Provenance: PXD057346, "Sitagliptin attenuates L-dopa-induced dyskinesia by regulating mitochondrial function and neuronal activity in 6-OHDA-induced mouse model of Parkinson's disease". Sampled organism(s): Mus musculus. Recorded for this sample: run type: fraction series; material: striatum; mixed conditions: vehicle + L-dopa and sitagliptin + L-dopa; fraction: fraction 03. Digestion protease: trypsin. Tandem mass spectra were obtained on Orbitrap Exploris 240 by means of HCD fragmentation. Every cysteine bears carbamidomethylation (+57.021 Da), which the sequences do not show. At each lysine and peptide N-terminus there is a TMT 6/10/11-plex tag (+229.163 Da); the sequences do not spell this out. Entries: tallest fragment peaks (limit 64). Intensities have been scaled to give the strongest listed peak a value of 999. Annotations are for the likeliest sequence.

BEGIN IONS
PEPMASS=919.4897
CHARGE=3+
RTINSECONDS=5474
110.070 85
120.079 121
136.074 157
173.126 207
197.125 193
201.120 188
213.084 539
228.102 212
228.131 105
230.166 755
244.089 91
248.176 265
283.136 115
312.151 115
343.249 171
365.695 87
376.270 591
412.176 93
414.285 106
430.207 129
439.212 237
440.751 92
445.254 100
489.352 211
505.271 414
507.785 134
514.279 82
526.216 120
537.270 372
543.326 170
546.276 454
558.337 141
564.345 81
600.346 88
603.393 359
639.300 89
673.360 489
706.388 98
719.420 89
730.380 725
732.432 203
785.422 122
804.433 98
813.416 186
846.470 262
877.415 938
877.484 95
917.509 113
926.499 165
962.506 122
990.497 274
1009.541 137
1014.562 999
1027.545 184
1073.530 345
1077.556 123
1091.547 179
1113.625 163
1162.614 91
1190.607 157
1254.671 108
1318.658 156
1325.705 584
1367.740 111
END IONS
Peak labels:
- y1 +K, 376.270
- y2 +I, 489.352
- y3 +N, 603.393
- y4 +E, 732.432
- y5 +N, 846.470
- y6 +A, 917.509
- y7 +P, 1014.562
- y7(2+), 507.785
- y8 +V, 1113.625
- y10 +PD, 1325.705
- b2 +TN, 445.254
- b3 +L, 558.337
- b4 +D, 673.360
- b5 +G, 730.380
- b6 +M(ox), 877.415
- b7 +I, 990.497
- b8 +T, 1091.547
- b9 +V, 1190.607
- b10 +Q, 1318.658
- b6-CH4SO, 813.416
- b7-CH4SO, 926.499
- b8-CH4SO, 1027.545
- b8-H2O, 1073.530
- b10-CH4SO, 1254.671
- a7, 962.506
- a9, 1162.614
- internal TV-CO, 173.126
- internal VP, 197.125
- internal TV, 201.120
- internal PD, 213.084
- internal NL, 228.131
- internal NE, 244.089
- internal PAN, 283.136
- internal PDV, 312.151
- internal PANE, 412.176
- internal PANEN, 526.216
- internal PANENI, 639.300
- intact tag, 230.166
Top hit: TNLDGM(ox)ITVQLPDVPANENIK
Confidence: confident, 99%
Share of listed intensity explained: 72%
Residues the ladder does not order: T1-N2, P12-D13